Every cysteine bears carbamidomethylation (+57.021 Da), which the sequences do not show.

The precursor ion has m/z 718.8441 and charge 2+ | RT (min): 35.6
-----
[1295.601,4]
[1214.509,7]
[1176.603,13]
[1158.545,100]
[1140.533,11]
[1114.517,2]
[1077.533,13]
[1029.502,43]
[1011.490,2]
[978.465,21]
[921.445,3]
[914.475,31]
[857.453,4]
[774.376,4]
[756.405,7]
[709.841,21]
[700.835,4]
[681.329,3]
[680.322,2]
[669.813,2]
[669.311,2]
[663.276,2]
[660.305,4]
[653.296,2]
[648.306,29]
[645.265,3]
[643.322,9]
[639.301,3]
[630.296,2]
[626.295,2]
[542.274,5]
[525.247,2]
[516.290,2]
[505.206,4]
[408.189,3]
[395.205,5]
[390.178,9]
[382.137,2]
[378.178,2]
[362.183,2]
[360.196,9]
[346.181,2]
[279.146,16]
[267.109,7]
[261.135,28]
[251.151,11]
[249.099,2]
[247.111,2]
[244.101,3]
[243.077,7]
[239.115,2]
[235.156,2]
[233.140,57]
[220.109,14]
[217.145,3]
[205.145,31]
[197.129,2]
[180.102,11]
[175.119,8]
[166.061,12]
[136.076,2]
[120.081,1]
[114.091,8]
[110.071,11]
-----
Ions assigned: 175.119 (y1); 395.205 (y3); 542.274 (y4); 643.322 (y5); 756.405 (y6); 857.453 (y7); 914.475 (y8); 1029.502 (y9); 1158.545 (y10); 1295.601 (y11); 648.306 (y11^2); 279.146 (b2); 408.189 (b3); 378.178 (y3-17); 525.247 (y4-17); 626.295 (y5-17); 1011.490 (y9-18); 1140.533 (y10-18); 639.301 (y11-18^2); 261.135 (b2-18); 390.178 (b3-18); 505.206 (b4-18); 663.276 (b6-18); 114.091 (a1); 251.151 (a2); 709.841 (prec-18^2); 239.115 (HE-28 internal); 249.099 (HE-18 internal); 267.109 (HE internal); 382.137 (HED internal); 110.071 (Imm-H); 120.081 (Imm-F); 136.076 (Imm-Y)
What it could be: {"[+27.9949]-IHEDGTITFGYR": "85%", "something unlisted": "15%"}
Modified residues: formylation on the N-terminus; Monoisotopic mass: 1435.6732 Da; Bond coverage: 10 of 11; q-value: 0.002; From protein: Peptidase M6 (CTM50_11060, A0A2D3NDM0); Location: 524-535; Species: Prevotella intermedia; Residues the ladder does not order: G10-Y11

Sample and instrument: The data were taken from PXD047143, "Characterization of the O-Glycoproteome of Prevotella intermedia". The sample analysed here came from Prevotella intermedia ATCC 25611 = DSM 20706. Sample conditions: strain: ATCC 25611. The protease used was trypsin. The mass spectrometer was Orbitrap Fusion Lumos.